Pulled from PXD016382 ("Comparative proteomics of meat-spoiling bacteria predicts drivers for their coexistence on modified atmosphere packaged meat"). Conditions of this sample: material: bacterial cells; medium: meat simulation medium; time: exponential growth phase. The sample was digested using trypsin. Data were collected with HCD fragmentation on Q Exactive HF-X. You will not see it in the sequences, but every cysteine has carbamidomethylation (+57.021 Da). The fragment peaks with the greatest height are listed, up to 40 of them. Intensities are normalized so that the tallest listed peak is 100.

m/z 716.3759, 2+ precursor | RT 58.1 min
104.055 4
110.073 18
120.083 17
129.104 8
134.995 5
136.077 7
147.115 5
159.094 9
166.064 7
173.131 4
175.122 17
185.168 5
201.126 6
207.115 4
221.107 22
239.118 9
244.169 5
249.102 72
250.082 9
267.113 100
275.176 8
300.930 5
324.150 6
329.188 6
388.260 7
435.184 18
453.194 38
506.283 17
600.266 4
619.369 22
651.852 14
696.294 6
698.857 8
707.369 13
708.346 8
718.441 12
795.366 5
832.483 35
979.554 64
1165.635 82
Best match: EHWFNVISMIR [very high]
Modified residues: none | Formula: C66H98N18O16S | Monoisotopic mass: 1430.7129 Da | Error: +17.0 ppm | Share of listed intensity explained: 83% | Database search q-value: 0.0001 | Residues whose order the peaks leave open: S8-I10
Fragment matches: imm M = 104.055, imm H = 110.073, imm F = 120.083, imm W = 159.094, IS-CO internal = 173.131, y1 = 175.122, IS internal = 201.126, a2 = 239.118, b2-H2O = 249.102, b2 = 267.113, HW internal = 324.150, b3-H2O = 435.184, b3 = 453.194, y4 = 506.283, b4 = 600.266, y5 = 619.369, y10²⁺ = 651.852, b5-H2O = 696.294, parent-H2O²⁺ = 707.369, y6 = 718.441, b6-H2O = 795.366, y7 = 832.483, y8 = 979.554, y9 = 1165.635